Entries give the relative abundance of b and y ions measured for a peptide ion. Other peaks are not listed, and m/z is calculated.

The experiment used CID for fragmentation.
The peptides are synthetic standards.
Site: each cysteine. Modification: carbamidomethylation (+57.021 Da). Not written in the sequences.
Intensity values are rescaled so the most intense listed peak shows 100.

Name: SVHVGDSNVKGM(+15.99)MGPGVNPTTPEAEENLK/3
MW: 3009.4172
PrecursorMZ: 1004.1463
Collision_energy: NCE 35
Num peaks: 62
324.1666 10 b3
341.6614 1 b7++
416.7060 1 y7++
423.2350 9 b4
480.2565 3 b5
503.2824 3 y4
512.2645 2 b10++
540.7753 1 b11++
595.2834 8 b6
614.8064 8 y11++
632.3250 3 y5
671.8279 3 y12++
679.8132 2 b13++
682.3155 3 b7
703.3621 7 y6
708.3239 3 b14++
721.3621 5 y13++
756.8503 2 b15++
785.3610 7 b16++
796.3584 6 b8
798.3992 29 y15++
826.9099 25 y16++
832.4047 3 y7
834.8953 59 b17++
892.4302 100 y17++
895.4268 21 b9
929.4575 75 y8
940.4431 37 b19++
965.9479 5 y18++
990.9669 9 b20++
994.4586 2 y19++
1023.5218 13 b10
1030.5051 14 y9
1041.4907 36 b21++
1058.5061 13 y20++
1080.5432 1 b11
1108.0403 2 y21++
1131.5529 9 y10
1154.5385 5 b23++
1165.0618 3 y22++
1190.0570 3 b24++
1208.5778 22 y23++
1227.5786 7 b12
1228.6056 97 y11
1254.5784 9 b25++
1266.0913 8 y24++
1294.6019 76 y25++
1319.0996 5 b26++
1342.6486 48 y12
1344.1362 41 y26++
1358.6191 9 b13
1376.1211 2 b27++
1412.6656 3 y27++
1415.6406 10 b14
1432.6631 6 b28++
1441.7169 5 y13
1498.7384 1 y14
1595.7911 5 y15
1652.8126 3 y16
1668.7832 2 b17
1782.8262 1 b18
1783.8531 3 y17

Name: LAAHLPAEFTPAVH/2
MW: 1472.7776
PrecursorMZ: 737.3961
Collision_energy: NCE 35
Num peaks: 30
255.1452 1 y2
326.1823 1 y3
393.2245 15 b4
423.2350 14 y4
436.2191 2 y8++
484.7455 2 y9++
506.3085 66 b5
524.2827 4 y5
526.2822 2 b10++
541.2875 1 y10++
574.8086 2 b11++
603.3613 8 b6
609.8170 9 y11++
610.3271 16 b12++
645.3355 8 y12++
659.8613 7 b13++
671.3511 8 y6
674.3984 4 b7
680.8541 3 y13++
800.3937 4 y7
803.4410 5 b8
871.4308 2 y8
950.5094 10 b9
968.4836 100 y9
1051.5571 12 b10
1081.5676 13 y10
1148.6099 1 b11
1218.6266 2 y11
1219.6470 5 b12
1318.7155 22 b13

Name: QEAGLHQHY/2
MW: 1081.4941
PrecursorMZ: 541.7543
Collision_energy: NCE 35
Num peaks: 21
182.0812 6 y1
258.1085 12 b2
292.6324 3 y4++
319.1401 26 y2
329.1456 6 b3
349.1745 1 y5++
377.6852 12 y6++
386.1670 3 b4
413.2037 24 y7++
447.1987 16 y3
451.2174 100 b8++
477.7250 8 y8++
499.2511 5 b5
584.2576 38 y4
636.3100 10 b6
697.3416 5 y5
754.3631 18 y6
764.3686 15 b7
825.4002 39 y7
901.4275 4 b8
954.4428 4 y8